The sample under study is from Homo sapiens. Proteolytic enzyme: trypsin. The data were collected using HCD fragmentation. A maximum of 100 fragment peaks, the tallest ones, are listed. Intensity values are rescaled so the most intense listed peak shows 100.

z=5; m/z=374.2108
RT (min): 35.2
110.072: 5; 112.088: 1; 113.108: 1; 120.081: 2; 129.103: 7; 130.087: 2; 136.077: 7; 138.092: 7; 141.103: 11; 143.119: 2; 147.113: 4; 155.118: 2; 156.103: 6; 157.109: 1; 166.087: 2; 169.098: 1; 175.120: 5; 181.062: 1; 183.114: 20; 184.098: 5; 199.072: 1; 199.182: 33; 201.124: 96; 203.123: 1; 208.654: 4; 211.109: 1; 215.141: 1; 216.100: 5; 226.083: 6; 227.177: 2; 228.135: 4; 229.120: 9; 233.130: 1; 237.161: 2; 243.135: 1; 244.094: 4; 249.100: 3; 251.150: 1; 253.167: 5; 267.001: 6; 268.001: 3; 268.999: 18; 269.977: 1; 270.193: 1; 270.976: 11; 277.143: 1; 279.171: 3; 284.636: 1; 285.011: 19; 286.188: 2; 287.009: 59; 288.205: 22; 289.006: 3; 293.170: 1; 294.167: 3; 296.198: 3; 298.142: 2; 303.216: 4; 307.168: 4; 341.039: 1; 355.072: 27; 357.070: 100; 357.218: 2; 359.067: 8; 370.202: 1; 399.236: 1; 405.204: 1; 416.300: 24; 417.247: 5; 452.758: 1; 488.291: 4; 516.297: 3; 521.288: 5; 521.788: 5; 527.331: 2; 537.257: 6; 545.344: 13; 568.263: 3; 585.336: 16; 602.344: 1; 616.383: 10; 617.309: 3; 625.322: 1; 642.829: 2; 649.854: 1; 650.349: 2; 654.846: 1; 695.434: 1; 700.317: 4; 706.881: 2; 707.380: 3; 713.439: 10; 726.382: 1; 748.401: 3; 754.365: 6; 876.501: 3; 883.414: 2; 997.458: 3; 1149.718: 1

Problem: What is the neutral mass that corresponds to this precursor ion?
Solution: Subtract 1.00728 from the m/z and multiply the result by 5: 1866.018 Da.

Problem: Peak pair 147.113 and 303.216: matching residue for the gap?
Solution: Here the gap is 156.103, a match for arginine (R) with its residue mass of 156.101.

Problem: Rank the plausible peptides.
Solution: DLLINEHRYPAEIRK (0.99)

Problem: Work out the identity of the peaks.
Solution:
110.07 imm H
112.09 imm R-NH3
129.10 y1-H2O
130.09 y1-NH3
136.08 imm Y
147.11 y1
201.12 a2
208.65 y3^2+
211.11 b2-H2O
229.12 b2
286.19 y2-NH3
298.14 internal-PAE
303.22 y2
357.22 y6^2+
399.24 internal-EIR
416.30 y3
527.33 y4-H2O
537.26 internal-NEHR
545.34 y4
585.34 y9^2+
616.38 y5
649.85 y10^2+
695.43 y6-H2O
706.88 y11^2+
713.44 y6
726.38 b12^2+
876.50 y7